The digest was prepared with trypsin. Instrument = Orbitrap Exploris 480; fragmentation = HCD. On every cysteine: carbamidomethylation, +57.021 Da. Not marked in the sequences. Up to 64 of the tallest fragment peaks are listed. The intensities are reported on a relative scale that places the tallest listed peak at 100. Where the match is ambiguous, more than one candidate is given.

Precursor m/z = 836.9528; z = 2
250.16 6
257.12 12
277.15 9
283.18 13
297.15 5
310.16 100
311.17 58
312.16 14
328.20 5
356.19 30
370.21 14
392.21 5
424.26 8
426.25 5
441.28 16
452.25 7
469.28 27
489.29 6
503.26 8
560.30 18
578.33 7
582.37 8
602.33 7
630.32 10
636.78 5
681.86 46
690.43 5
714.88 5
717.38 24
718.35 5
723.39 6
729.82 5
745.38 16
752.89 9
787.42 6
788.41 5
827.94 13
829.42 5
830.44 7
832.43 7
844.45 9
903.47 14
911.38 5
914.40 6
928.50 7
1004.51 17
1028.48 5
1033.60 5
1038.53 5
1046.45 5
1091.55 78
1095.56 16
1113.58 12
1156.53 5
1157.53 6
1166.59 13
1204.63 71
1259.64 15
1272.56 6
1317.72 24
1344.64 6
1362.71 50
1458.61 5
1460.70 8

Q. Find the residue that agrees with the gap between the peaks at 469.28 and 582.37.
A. Between the peaks lies a gap of 113.09, matching leucine or isoleucine (L/I), for which the residue mass is 113.08.

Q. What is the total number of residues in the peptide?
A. The peptide has 15 residues.

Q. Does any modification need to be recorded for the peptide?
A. The answer is no.

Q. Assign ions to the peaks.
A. 489.29: y3 +WKR | 832.43: y6 +DEV | 903.47: y7 +A | 1004.51: y8 +T | 1091.55: y9 +S | 1204.63: y10 +I | 1317.72: y11 +I | 723.39: y12^2+ +Q | 787.42: y14^2+ +GA | 356.19: b4 | 469.28: b5 +I | 582.37: b6 +I | 714.88: y12-17^2+ | 452.25: b5-17 | 328.20: a4 | 441.28: a5 | 827.94: p-18^2+ | 257.12: int(GAQ) | 370.21: int(GAQI)

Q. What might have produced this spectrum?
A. VGAQIISTADEVWKR (confident, 99%)
Looks chimeric with: LVGGSPANFLDVGGGANK [z=2] - 503.26: y6 | 602.33: y7 | 830.44: y9 | 1259.64: y13 | 1460.70: y16